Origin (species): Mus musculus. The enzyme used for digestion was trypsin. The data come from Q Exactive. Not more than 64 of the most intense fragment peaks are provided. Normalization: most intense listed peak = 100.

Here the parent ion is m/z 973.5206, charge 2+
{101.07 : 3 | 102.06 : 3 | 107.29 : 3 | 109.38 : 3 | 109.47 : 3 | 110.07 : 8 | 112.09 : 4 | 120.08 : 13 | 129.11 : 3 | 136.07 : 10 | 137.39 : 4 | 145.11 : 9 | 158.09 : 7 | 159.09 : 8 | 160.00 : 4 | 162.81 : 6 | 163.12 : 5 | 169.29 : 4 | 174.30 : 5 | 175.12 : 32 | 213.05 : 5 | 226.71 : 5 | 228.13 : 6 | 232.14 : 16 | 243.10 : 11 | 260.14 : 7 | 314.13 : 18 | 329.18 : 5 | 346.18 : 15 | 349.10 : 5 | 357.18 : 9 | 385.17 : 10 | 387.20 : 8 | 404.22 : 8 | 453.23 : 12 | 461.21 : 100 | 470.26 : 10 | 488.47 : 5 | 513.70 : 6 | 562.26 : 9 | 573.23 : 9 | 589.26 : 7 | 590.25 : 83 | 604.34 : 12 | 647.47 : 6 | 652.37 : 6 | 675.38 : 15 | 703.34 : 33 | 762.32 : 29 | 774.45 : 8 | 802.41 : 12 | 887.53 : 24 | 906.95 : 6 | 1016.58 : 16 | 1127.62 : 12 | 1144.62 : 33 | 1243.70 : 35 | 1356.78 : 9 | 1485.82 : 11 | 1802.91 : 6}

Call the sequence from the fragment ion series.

For the precursor at m/z 973.5206 in charge state 2+, the neutral mass is 1945.027 Da.

y series (read from the C-terminus; start 19.018, water plus a proton):
y1 175.12: +156.10 = R
y3 404.22: +229.10 = maybe Q + T; order not shown
y5 604.34: +200.12 = maybe L/I + S, or T + V; order not shown
y6 675.38: +71.04 = A
y7 774.45: +99.07 = V
y8 887.53: +113.08 = L/I
y9 1016.58: +129.05 = E
y10 1144.62: +128.04 = Q
y11 1243.70: +99.08 = V
y12 1356.78: +113.08 = L/I
y13 1485.82: +129.04 = E
The last y ion falls 460.21 short of MH+, which corresponds to maybe C(+57.02) + R, after taking off the terminal +144.10; order not shown

Start at 1.007 (a proton) and follow the b series from the N-terminus:
b1 232.14: +231.13 = S with the terminal +144.10
b2 346.18: +114.04 = N
b3 461.21: +115.03 = D
b4 590.25: +129.04 = E
b5 703.34: +113.09 = L/I
b6 802.41: +99.07 = V

The steps fix (+144.10)-SNDELVQELVA<gap 200.12><gap 229.10>R, where a mass stands for residues that they leave open. I and L are not distinguished.

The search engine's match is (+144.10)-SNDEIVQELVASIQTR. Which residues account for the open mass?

The gap of 200.12 is SI, calculated 200.116.
The gap of 229.10 is QT, calculated 229.106.
Its calculated mass is 1945.024 Da, and the precursor gives 1945.027.

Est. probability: 99%
Peak labels:
* 101.07 = imm. Q
* 102.06 = imm. E
* 112.09 = imm. R-NH3
* 129.11 = imm. R
* 145.11 = intact tag
* 158.09 = y1-NH3+
* 175.12 = y1+
* 228.13 = internal VQ
* 232.14 = b1+
* 346.18 = b2+
* 357.18 = internal VQE
* 387.20 = y3-NH3+
* 404.22 = y3+
* 461.21 = b3+
* 470.26 = internal EIVQ
* 562.26 = a4+
* 573.23 = b4-NH3+
* 590.25 = b4+
* 604.34 = y5+
* 675.38 = y6+
* 703.34 = b5+
* 774.45 = y7+
* 802.41 = b6+
* 887.53 = y8+
* 1016.58 = y9+
* 1127.62 = y10-NH3+
* 1144.62 = y10+
* 1243.70 = y11+
* 1356.78 = y12+
* 1485.82 = y13+